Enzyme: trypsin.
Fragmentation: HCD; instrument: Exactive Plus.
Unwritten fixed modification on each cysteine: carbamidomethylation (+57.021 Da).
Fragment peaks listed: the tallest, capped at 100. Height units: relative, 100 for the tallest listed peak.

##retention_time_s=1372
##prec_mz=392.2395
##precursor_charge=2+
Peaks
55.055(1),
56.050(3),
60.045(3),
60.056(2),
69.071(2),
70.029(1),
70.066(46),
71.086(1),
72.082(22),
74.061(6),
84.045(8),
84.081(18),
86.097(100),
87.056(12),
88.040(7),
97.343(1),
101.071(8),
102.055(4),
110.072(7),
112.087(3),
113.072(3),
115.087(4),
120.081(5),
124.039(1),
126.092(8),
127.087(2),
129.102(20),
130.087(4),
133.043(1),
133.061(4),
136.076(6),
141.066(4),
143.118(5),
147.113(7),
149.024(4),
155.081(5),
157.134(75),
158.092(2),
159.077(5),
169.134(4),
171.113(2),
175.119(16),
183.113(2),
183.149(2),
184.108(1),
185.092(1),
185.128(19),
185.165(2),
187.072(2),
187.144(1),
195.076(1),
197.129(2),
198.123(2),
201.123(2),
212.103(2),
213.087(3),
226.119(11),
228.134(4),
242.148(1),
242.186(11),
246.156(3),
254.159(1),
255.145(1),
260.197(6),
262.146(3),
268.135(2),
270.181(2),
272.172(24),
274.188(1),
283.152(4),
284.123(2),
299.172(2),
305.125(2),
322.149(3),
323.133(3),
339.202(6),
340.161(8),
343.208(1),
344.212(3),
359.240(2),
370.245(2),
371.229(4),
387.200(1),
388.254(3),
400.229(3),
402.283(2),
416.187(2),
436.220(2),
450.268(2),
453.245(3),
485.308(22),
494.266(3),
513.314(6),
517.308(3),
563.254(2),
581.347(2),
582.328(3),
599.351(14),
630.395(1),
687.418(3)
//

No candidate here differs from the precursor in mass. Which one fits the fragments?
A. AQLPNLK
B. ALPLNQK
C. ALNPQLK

C. Counting the matched b and y ions gives 2 for A, 3 for B and 7 for C.

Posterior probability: 99%
Labelled peaks:
* 70.07 = P immonium
* 84.05 = Q-NH3 immonium
* 84.08 = K-NH3 immonium
* 86.10 = L/I immonium
* 87.06 = N immonium
* 101.07 = Q immonium
* 129.10 = y1-H2O
* 130.09 = y1-NH3
* 147.11 = y1
* 157.13 = a2
* 184.11 = int NP-CO
* 185.13 = b2
* 198.12 = int PQ-CO
* 212.10 = int NP
* 226.12 = int PQ
* 228.13 = int LN
* 242.15 = int QL
* 242.19 = y2-H2O
* 260.20 = y2
* 299.17 = b3
* 339.20 = int PQL
* 340.16 = int NPQ
* 370.25 = y3-H2O
* 371.23 = y3-NH3
* 388.25 = y3
* 453.25 = int LNPQ
* 485.31 = y4
* 582.33 = y5-NH3
* 599.35 = y5